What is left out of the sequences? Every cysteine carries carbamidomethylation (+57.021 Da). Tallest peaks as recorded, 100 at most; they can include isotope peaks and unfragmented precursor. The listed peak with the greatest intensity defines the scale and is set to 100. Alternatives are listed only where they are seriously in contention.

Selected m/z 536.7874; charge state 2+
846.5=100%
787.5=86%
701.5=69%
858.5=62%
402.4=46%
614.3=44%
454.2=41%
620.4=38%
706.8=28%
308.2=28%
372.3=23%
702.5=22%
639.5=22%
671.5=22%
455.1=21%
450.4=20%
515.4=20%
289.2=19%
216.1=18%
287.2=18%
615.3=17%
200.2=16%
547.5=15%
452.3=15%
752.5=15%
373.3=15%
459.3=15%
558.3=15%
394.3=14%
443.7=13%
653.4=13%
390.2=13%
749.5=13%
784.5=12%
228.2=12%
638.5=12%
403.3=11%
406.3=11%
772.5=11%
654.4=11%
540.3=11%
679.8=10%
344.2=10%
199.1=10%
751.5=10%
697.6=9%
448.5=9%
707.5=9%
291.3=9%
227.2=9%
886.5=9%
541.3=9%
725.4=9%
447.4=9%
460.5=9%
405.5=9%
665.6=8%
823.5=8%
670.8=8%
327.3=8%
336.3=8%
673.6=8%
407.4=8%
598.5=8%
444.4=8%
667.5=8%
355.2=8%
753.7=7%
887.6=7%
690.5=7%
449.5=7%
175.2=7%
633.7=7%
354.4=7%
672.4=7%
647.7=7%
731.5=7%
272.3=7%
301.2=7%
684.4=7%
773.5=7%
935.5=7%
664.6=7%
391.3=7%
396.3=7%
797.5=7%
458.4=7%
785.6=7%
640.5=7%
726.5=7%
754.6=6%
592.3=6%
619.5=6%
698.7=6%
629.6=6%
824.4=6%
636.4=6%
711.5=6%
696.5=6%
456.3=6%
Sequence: GENASVILNR (very likely)
PTMs: none
Elemental formula: C44H77N15O16
Bonds covered: 8 of 9
Protein: DNA gyrase subunit A (gyrA, A0A150WQX8)
Neutral mass: 1071.560 Da
Stretches of unproven order: G1-E2
Fragment matches:
175.2: y1
289.2: y2
402.4: y3
515.4: y4
614.3: y5
701.5: y6
772.5: y7
886.5: y8
301.2: b3
372.3: b4
459.3: b5
558.3: b6
671.5: b7
784.5: b8
272.3: y2-NH3
684.4: y6-NH3
355.2: b4-NH3
540.3: b6-H2O
653.4: b7-H2O
344.2: a4
403.3: y3 isotope
615.3: y5 isotope
672.4: b7 isotope
702.5: y6 isotope
773.5: y7 isotope
785.6: b8 isotope

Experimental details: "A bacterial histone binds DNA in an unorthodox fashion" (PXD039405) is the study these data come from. The sample: organism: Bdellovibrio bacteriovorus; material: cells; extract: sucrose gradient top fraction (soluble cytosolic proteins); method: LTQ Orbitrap Velos, CID, 120 min stepped gradient. The protein sample was treated with trypsin for digestion. Fragmentation type: CID. Fragment m/z values are accurate only to about 0.5.